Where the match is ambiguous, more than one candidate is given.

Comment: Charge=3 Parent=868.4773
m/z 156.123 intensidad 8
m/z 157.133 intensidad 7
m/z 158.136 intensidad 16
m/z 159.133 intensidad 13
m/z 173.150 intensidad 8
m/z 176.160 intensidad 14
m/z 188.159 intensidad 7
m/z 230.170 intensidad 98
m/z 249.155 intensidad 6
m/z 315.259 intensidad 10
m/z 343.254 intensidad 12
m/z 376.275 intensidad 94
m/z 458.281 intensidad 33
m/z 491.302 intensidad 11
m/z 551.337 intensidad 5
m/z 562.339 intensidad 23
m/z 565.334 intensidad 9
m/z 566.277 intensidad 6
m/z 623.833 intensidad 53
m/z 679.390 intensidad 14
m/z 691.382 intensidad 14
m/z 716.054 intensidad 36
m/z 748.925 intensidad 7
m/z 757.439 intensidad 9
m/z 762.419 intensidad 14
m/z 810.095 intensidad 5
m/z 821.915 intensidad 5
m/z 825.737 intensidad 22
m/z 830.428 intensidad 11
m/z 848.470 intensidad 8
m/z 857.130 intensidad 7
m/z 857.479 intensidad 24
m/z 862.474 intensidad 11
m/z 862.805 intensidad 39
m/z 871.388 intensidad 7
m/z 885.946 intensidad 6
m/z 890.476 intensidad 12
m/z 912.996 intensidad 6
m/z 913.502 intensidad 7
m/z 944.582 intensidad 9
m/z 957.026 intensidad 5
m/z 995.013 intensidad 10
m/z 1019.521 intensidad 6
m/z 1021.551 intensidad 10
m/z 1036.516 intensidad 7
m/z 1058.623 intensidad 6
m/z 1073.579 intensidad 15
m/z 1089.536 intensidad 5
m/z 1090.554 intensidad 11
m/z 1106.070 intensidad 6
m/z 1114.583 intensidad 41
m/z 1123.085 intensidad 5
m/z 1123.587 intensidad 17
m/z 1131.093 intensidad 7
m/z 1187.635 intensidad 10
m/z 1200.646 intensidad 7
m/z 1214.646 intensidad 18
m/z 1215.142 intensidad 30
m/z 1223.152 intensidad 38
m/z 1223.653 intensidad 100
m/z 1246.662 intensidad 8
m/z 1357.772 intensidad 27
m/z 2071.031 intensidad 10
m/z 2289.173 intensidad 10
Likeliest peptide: (tmt)-LDK(tmt)ENAIDRAEQAEADK(tmt) - 50%; else (tmt)-LDK(tmt)ENALDRAEQAEADK(tmt) - 50%
Mass alone cannot separate the I and L versions.
Neutral mass: 2602.410 Da
Labelled peaks for the leading candidate: y1 376.275; y2 491.302; y3 562.339; y4 691.382; y5 762.419; y6 890.476; y7 1019.521; y8 1090.554; y9 1246.662; y9²⁺ 623.833; y13²⁺ 830.428; y15²⁺ 1073.579; y15³⁺ 716.054; y16²⁺ 1131.093; b1 343.254; b2 458.281; b4 944.582; b5 1058.623; b6²⁺ 565.334; b8 1357.772; b8²⁺ 679.390; b9²⁺ 757.439; b11²⁺ 857.479; b13²⁺ 957.026; b14²⁺ 1021.551; b16²⁺ 1114.583; y13-NH3²⁺ 821.915; y14-H2O²⁺ 885.946; b9-NH3²⁺ 748.925; b11-H2O²⁺ 848.470; b12-NH3²⁺ 912.996; b16-NH3²⁺ 1106.070; a1 315.259; p-H2O³⁺ 862.474; p-NH3³⁺ 862.805; whole tag 230.170; b12-NH3²⁺+i 913.502

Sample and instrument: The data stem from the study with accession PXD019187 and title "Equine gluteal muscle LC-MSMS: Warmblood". The sample under study is from Equus caballus. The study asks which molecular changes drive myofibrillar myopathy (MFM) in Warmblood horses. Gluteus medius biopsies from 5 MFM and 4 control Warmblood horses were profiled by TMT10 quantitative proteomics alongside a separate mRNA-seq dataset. Experimental condition: strain: Warmblood; material: gluteus medius muscle; mixed groups: myofibrillar myopathy and control horses in one TMT10 set; extract: RIPA buffer protein extract, tryptic peptides. The protease here was trypsin. Measurements were performed with Q Exactive HF as the instrument.